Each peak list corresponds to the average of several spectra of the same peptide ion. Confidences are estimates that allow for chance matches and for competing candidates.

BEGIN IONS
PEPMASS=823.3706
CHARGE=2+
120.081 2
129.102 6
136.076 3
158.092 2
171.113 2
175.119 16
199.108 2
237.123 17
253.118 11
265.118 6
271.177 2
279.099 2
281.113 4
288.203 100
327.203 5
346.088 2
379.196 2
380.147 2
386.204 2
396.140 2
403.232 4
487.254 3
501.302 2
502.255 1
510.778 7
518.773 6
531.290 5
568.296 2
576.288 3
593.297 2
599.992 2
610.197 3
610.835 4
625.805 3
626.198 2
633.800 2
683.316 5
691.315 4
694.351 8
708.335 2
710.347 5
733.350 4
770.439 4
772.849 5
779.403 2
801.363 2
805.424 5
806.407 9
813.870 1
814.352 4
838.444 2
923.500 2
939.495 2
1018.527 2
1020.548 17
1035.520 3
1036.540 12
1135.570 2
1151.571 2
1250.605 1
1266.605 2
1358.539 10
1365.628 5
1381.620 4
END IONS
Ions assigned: 175.12 -> y1 +R; 288.20 -> y2 +L; 403.23 -> y3 +D; 531.29 -> y4 +Q; 694.35 -> y5 +Y; 923.50 -> y7 +TK; 1036.54 -> y8 +P[Oxidation]; 518.77 -> y8(2+); 1151.57 -> y9 +D; 576.29 -> y9(2+); 1266.61 -> y10 +D; 633.80 -> y10(2+); 1381.62 -> y11 +D; 691.32 -> y11(2+); 772.85 -> y12(2+) +Y; 265.12 -> b2 +TY; 380.15 -> b3 +D; 610.20 -> b5 +DD; 1358.54 -> b11; 158.09 -> y1-NH3; 271.18 -> y2-NH3; 386.20 -> y3-NH3; 805.42 -> y6-NH3; 1018.53 -> y8-H2O; 237.12 -> a2; 279.10 -> int. YD; 346.09 -> int. DDD; 136.08 -> Imm-Y
Hits:
1. TYDDDP[Oxidation]TKYQDLR - 0.99
Modified residues: oxidation on P6; Chemical formula: C70H104N18O28; Theoretical neutral mass: 1644.7267 Da; Protein match: L-cystine-binding protein TcyJ (tcyJ, P0AEM9); Stretches of unproven order: T7-K8

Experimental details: Species sampled: Escherichia coli. Dissociation method: HCD.